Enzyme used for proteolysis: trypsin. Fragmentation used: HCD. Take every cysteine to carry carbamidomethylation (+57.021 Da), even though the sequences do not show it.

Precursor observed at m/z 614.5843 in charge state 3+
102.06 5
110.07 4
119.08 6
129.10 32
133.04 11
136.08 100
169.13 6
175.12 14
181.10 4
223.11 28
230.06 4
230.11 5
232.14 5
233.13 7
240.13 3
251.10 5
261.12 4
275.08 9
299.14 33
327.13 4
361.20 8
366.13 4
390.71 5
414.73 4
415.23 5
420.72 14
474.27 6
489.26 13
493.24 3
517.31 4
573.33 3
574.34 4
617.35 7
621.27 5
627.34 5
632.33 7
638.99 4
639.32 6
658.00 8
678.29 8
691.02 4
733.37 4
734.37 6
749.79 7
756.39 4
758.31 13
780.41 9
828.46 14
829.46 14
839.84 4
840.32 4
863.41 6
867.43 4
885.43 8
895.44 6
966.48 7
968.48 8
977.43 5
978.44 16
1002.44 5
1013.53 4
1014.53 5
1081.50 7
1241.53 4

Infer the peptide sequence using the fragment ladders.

Precursor: m/z 614.5843; charge: 3+; neutral mass: 1840.731 Da.

y-ion series, C-terminus onward, starting at 19.018 (water plus a proton):
y1 175.12: +156.10 = R
y2 361.20: +186.08 = W
y3 489.26: +128.06 = Q
y4 617.35: +128.09 = K
y5 780.41: +163.06 = Y
y6 895.44: +115.03 = D
y7 966.48: +71.04 = A
y8 1081.50: +115.02 = D
y9 1241.53: +160.03 = C(+57.02)
Interval from the last y ion to the full peptide (MH+): 600.21 = a gap, left open

Result: {600.21}CDADYKQWR, incomplete where a mass is shown.

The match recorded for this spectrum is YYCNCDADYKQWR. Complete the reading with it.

YYC[Carbamidomethyl]N accounts for the 600.21 gap (calc. 600.200).
Whole peptide: calculated 1840.730 Da, measured 1840.731.

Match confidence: 99%
Peak identities:
175.12: y1
361.20: y2
489.26: y3
617.35: y4
780.41: y5
390.71: y5^2
895.44: y6
966.48: y7
1081.50: y8
1241.53: y9
621.27: y9^2
678.29: y10^2
758.31: y11^2
839.84: y12^2
327.13: b2
749.79: y11-NH3^2
299.14: a2
275.08: internal CN
133.04: imm C(cam)
136.08: imm Y
Probably co-isolated: SYDECVLEGR/2 at m/z 614.27, with y2 232.14, b2 251.10, b3 366.13, y4 474.27, y5 573.33, y6 733.37, y8 977.43